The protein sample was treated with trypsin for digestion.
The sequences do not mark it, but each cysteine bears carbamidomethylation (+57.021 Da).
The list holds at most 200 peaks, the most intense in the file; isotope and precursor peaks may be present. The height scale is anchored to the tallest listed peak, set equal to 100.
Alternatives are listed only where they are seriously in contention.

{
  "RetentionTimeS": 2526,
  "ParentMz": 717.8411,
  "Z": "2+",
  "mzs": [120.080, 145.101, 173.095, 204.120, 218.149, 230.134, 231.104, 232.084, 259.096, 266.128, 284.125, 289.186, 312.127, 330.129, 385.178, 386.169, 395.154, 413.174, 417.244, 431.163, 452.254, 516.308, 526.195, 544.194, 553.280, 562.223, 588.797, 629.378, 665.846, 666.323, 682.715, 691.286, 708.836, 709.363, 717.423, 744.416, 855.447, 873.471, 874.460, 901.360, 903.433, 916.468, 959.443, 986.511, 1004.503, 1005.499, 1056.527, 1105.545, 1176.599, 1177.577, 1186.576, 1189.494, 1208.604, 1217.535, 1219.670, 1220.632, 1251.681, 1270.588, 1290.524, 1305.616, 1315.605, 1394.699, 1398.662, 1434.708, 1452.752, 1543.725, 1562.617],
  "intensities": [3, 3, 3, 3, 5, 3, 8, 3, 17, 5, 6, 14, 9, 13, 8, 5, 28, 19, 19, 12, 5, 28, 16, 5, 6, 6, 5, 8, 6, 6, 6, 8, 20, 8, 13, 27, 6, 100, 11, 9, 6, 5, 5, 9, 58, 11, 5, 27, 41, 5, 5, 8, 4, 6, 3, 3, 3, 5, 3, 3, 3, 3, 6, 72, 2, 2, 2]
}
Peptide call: EEATMEDIVQAAK - 99%
Elemental formula: C59H99N15O24S | Theoretical neutral mass: 1433.6708 Da | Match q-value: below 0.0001 | Measured neutral mass: 1433.668 Da | Order not shown by the fragments: A12-K13
Ions assigned:
218.149: y2
231.104: a2
259.096: b2
289.186: y3
312.127: b3-H2O
330.129: b3
413.174: b4-H2O
417.244: y4
431.163: b4
516.308: y5
544.194: b5-H2O
553.280: y10^2
562.223: b5
588.797: y11^2
629.378: y6
691.286: b6
708.836: precursor-H2O^2
744.416: y7
855.447: y8-H2O
873.471: y8
874.460: y8 M+1
901.360: b8-H2O
986.511: y9-H2O
1004.503: y9
1005.499: y9 M+1
1105.545: y10
1176.599: y11
1217.535: b11
1270.588: b12-H2O
1305.616: y12